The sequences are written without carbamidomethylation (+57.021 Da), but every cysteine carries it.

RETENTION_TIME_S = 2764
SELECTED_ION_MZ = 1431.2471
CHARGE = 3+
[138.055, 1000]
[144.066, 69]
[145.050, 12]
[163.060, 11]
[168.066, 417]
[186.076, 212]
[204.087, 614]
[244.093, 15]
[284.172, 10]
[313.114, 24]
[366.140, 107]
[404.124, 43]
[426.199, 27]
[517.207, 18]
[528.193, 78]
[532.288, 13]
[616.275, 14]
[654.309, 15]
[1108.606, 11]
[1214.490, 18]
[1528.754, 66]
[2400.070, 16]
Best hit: not identified

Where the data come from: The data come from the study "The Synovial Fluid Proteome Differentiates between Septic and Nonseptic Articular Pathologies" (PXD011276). Biological source: Equus caballus. Conditions of this sample: material: synovial fluid; health: healthy; collection: post mortem, abattoir; extract: ProteoMiner low-abundance protein enrichment, on-bead tryptic digest. Proteolysis was carried out with trypsin. The instrument used was Q Exactive.